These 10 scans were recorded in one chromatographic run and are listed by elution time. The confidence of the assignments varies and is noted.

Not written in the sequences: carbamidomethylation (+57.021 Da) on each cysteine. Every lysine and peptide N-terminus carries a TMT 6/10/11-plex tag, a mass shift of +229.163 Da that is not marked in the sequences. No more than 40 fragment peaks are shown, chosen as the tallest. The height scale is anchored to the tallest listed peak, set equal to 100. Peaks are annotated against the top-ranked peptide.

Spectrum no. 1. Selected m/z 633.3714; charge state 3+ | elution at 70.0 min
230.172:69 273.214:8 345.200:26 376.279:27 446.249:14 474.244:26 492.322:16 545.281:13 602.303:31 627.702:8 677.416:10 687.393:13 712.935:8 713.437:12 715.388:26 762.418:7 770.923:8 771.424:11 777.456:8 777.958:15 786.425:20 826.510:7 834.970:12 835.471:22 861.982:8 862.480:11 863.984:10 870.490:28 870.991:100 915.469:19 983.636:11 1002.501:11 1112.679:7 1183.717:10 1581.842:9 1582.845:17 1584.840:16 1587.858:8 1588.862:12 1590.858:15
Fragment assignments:
* 230.172 = cleaved tag
* 345.200 = b1
* 376.279 = y1
* 446.249 = a2
* 474.244 = b2
* 492.322 = y4++
* 545.281 = b3
* 602.303 = b4
* 677.416 = y8++
* 687.393 = a5
* 712.935 = y9++
* 713.437 = y9++ isotope
* 715.388 = b5
* 777.456 = y10++
* 777.958 = y10++ isotope
* 786.425 = b6
* 915.469 = b7
* 983.636 = y4
* 1002.501 = b8
* 1112.679 = y5
* 1183.717 = y6
Possible peptides:
1. DEAGLAESYKK (very high, 99%)
Formula: C76[13C]12H143N16[15N]3O26; From protein: Proline--tRNA ligase (proS, B8FR28); Position in protein: 166-176; Neutral mass: 1897.092 Da

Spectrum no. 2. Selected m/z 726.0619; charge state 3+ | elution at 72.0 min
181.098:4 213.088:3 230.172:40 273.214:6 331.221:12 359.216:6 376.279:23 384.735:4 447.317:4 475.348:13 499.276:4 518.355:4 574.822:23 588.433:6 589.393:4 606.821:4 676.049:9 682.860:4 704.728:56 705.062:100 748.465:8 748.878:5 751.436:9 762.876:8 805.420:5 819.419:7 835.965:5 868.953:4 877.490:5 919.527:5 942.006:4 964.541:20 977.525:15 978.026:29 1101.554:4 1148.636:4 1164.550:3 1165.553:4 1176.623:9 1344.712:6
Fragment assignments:
* 230.172 = cleaved tag
* 331.221 = a1
* 359.216 = b1
* 376.279 = y1
* 475.348 = y2
* 499.276 = b3-CH4SO
* 588.433 = y3
* 606.821 = b9++
* 704.728 = parent-CH4SO+++
* 705.062 = parent-CH4SO+++ isotope
* 748.465 = y4
* 835.965 = y13++
* 964.541 = y6
* 1148.636 = b9-CH4SO
* 1176.623 = y8
* 1344.712 = y10
Possible peptides:
1. EM[+15.9949]GIRPAPDSECLVK (very high, 99%)
Formula: C87[13C]8H160N22[15N]2O29S2; From protein: Formylmethanofuran dehydrogenase subunit E region (Dhaf_2992, B8FYU2); Position in protein: 35-49; Neutral mass: 2175.164 Da

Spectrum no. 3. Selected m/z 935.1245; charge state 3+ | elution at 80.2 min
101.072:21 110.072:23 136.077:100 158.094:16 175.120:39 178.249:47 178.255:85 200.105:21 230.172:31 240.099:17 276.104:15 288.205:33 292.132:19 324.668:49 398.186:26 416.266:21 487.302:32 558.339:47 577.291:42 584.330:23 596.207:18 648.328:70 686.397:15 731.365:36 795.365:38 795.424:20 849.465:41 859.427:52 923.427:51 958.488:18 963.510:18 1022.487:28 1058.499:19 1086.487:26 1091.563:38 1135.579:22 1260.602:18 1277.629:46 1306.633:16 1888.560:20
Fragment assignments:
* 101.072 = imm Q
* 136.077 = imm Y
* 158.094 = y1-NH3
* 175.120 = y1
* 200.105 = int. AQ
* 230.172 = cleaved tag
* 276.104 = int. M[+15.9949]Q
* 288.205 = y2
* 292.132 = int. QY
* 416.266 = y3
* 487.302 = y4
* 558.339 = y5
* 577.291 = b3
* 584.330 = b4-CH4SO
* 648.328 = b4
* 686.397 = y6
* 731.365 = b5-CH4SO
* 795.365 = b5
* 849.465 = y7
* 859.427 = b6-CH4SO
* 923.427 = b6
* 963.510 = y8
* 1022.487 = b7-CH4SO
* 1058.499 = a7
* 1086.487 = b7
* 1091.563 = y9
* 1135.579 = b8-CH4SO
* 1260.602 = y11-NH3
* 1277.629 = y11
Possible peptides:
1. AM[+15.9949]EAM[+15.9949]QYLAQQGEQNYQAAQIR (very high, 99%)
Formula: C115[13C]4H188N33[15N]O40S2; From protein: Outer membrane efflux protein (Dhaf_4480, B8FWI3); Position in protein: 300-321; Neutral mass: 2802.352 Da

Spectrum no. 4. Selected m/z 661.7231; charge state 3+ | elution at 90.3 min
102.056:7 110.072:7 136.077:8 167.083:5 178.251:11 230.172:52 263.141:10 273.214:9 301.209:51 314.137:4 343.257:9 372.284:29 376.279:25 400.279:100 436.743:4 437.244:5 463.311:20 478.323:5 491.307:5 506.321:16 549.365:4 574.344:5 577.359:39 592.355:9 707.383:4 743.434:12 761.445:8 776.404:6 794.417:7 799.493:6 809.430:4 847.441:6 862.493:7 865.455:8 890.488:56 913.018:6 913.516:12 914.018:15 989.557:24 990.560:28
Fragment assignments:
* 102.056 = imm E
* 230.172 = cleaved tag
* 376.279 = y1
* 491.307 = y2
Possible peptides:
1. SNLFESIKDDK (low, 60%)
Neutral mass: 1982.147 Da

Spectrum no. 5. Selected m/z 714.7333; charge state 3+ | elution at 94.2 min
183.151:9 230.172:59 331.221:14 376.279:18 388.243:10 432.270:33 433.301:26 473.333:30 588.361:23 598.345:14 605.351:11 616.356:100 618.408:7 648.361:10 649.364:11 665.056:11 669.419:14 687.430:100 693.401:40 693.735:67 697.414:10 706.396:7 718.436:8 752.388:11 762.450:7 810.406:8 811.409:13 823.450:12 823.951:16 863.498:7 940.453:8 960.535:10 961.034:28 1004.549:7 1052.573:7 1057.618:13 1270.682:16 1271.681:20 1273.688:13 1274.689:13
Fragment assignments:
* 230.172 = cleaved tag
* 376.279 = y1
* 433.301 = y2
* 605.351 = y4
* 648.361 = b8++
* 693.401 = parent-CH4SO+++
* 693.735 = parent-CH4SO+++ isotope
* 718.436 = y5
* 752.388 = b4-CH4SO
* 1057.618 = y8
Possible peptides:
1. M[+15.9949]EFYIRPIEIGDGK (high, 90%)
Formula: C92[13C]8H158N20[15N]2O27S; From protein: GCN5-related N-acetyltransferase (Dhaf_1377, B8G2B5); Position in protein: 1-14; Neutral mass: 2141.178 Da

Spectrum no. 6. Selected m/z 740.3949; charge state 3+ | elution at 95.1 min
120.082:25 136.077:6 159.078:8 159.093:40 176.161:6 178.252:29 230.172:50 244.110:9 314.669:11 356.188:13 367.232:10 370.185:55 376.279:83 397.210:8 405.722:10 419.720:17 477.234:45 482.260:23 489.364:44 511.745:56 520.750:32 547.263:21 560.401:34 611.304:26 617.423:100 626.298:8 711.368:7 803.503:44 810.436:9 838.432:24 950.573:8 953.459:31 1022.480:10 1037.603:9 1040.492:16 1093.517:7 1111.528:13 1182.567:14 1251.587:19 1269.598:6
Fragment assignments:
* 120.082 = imm F
* 159.078 = int. SA
* 159.093 = imm W
* 230.172 = cleaved tag
* 244.110 = int. WG
* 367.232 = b1
* 370.185 = b4++
* 376.279 = y1
* 419.720 = b5++
* 477.234 = b6++
* 482.260 = b2
* 489.364 = y2
* 511.745 = b7-H2O++
* 520.750 = b7++
* 547.263 = b8-H2O++
* 560.401 = y3
* 611.304 = b3
* 617.423 = y4
* 626.298 = b10-H2O++
* 803.503 = y5
* 810.436 = a5
* 838.432 = b5
* 950.573 = y6
* 953.459 = b6
* 1022.480 = b7-H2O
* 1037.603 = y7
* 1040.492 = b7
* 1093.517 = b8-H2O
* 1111.528 = b8
* 1182.567 = b9
* 1251.587 = b10-H2O
* 1269.598 = b10
Possible peptides:
1. HDEQVDSAASFWGAIK (very high, 99%)
Formula: C94[13C]8H153N23[15N]2O30; From protein: Integral membrane protein TerC (Dhaf_3292, B8G2G0); Position in protein: 94-109; Neutral mass: 2218.163 Da

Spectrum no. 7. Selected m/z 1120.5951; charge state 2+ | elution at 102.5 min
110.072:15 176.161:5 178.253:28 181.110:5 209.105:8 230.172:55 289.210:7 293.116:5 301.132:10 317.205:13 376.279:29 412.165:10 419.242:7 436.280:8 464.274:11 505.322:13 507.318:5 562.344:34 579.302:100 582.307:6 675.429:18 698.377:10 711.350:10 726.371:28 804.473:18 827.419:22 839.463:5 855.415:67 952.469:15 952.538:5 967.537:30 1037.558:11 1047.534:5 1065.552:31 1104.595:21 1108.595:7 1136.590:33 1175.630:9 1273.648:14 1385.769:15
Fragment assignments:
* 110.072 = imm H
* 181.110 = int. AH-CO
* 209.105 = int. AH
* 230.172 = cleaved tag
* 289.210 = a1
* 293.116 = int. YE
* 301.132 = int. HY
* 317.205 = b1
* 376.279 = y1
* 419.242 = int. PLAH
* 436.280 = a2
* 464.274 = b2
* 505.322 = y2
* 562.344 = y3
* 579.302 = b3
* 582.307 = int. PLAHY
* 675.429 = y4
* 698.377 = a4
* 711.350 = int. PLAHYE
* 726.371 = b4
* 804.473 = y5
* 827.419 = a5
* 855.415 = b5
* 952.469 = b6
* 967.537 = y6
* 1037.558 = a7
* 1047.534 = b7-H2O
* 1065.552 = b7
* 1104.595 = y7
* 1108.595 = a8
* 1136.590 = b8
* 1175.630 = y8
* 1273.648 = b9
* 1385.769 = y10
Possible peptides:
1. SFDFEPLAHYEIGEK (very high, 99%)
Formula: C99[13C]8H156N20[15N]2O30; From protein: Serine--tRNA ligase (serS, B8FXX3); Position in protein: 131-145; Neutral mass: 2239.176 Da

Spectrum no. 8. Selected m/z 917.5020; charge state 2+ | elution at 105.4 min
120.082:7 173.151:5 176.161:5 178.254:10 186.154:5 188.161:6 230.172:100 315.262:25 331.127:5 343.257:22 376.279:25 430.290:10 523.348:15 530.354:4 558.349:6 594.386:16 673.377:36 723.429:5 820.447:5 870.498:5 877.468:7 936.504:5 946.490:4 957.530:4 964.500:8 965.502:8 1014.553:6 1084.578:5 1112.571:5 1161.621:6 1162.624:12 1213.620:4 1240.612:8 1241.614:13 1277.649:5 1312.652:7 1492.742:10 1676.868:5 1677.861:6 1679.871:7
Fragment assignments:
* 120.082 = imm F
* 230.172 = cleaved tag
* 315.262 = a1
* 331.127 = int. SQD
* 343.257 = b1
* 376.279 = y1
* 430.290 = b2
* 523.348 = y2
* 530.354 = a3
* 558.349 = b3
* 594.386 = y3
* 673.377 = b4
* 723.429 = y4
* 820.447 = b5
* 870.498 = y5
* 877.468 = b6
* 936.504 = a7
* 946.490 = b7-H2O
* 957.530 = y6
* 964.500 = b7
* 965.502 = b7 isotope
* 1014.553 = y7
* 1161.621 = y8
* 1240.612 = b9
Possible peptides:
1. ISQDFGSFEAFK (very high, 99%)
Formula: C80[13C]8H130N16[15N]2O24; From protein: Superoxide dismutase (Dhaf_1236, B8G178); Position in protein: 98-109; Neutral mass: 1832.989 Da

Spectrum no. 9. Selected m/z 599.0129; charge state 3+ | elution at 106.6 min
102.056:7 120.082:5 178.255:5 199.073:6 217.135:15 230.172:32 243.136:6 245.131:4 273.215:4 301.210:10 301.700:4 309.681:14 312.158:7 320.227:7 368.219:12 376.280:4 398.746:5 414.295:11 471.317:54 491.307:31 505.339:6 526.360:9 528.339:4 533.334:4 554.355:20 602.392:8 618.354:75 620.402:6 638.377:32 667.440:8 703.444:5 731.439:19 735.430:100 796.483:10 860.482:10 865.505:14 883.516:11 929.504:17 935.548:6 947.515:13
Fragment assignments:
* 102.056 = imm E
* 120.082 = imm F
* 217.135 = int. PF-CO
* 230.172 = cleaved tag
* 243.136 = int. LE
* 245.131 = int. PF
* 273.215 = a1
* 301.210 = b1
* 368.219 = y4++
* 414.295 = b2
* 471.317 = b3
* 491.307 = y2
* 505.339 = int. FK
* 554.355 = b4-CH4SO
* 602.392 = int. PFK
* 618.354 = b4
* 638.377 = y3
* 667.440 = b5-CH4SO
* 703.444 = a5
* 731.439 = b5
* 735.430 = y4
* 796.483 = b6-CH4SO
* 860.482 = b6
* 883.516 = b7-CH4SO
* 929.504 = b7-H2O
* 935.548 = y6
* 947.515 = b7
Possible peptides:
1. ALGM[+15.9949]LESLPFKD (very high, 99%)
Formula: C76[13C]8H137N15[15N]2O23S; From protein: CBS domain containing protein (Dhaf_3340, B8G2K8); Position in protein: 131-142; Neutral mass: 1794.017 Da

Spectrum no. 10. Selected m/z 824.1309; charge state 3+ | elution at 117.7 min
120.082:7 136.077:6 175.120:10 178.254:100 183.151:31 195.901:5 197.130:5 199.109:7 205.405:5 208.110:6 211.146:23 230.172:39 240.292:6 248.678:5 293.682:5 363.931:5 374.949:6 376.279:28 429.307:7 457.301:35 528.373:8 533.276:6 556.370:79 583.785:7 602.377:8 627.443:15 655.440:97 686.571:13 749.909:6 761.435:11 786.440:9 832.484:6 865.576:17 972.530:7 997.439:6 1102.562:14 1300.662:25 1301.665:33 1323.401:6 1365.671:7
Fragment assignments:
* 136.077 = imm Y
* 175.120 = y1
* 230.172 = cleaved tag
* 429.307 = a3
* 457.301 = b3
* 528.373 = a4
* 556.370 = b4
* 583.785 = y9++
* 627.443 = a5
* 655.440 = b5
* 761.435 = y6-CH4SO
* 865.576 = b7
* 1102.562 = y9-CH4SO
* 1300.662 = y11-CH4SO
* 1301.665 = y11-CH4SO isotope
Possible peptides:
1. GGLVVPILQPTPEDM[+15.9949]LNYLR (high, 90%)
Formula: C109[13C]4H185N26[15N]O32S; From protein: Chromosomal replication initiator DnaA domain protein (Dhaf_2996, B8FYU6); Position in protein: 144-163; Neutral mass: 2469.371 Da

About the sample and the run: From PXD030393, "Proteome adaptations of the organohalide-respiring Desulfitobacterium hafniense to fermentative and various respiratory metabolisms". The sample derives from Desulfitobacterium hafniense DCB-2. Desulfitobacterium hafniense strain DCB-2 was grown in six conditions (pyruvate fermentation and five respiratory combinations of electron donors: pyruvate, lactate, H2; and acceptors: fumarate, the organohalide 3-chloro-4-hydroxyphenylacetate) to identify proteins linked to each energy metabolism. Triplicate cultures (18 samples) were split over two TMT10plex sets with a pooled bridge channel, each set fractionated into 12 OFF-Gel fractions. The sample: strain: DCB-2; material: cells; extract: OFF-Gel peptide fraction; fraction: 02. For digestion, trypsin was used. The instrument in this experiment was Orbitrap Fusion Lumos; ions were fragmented by HCD.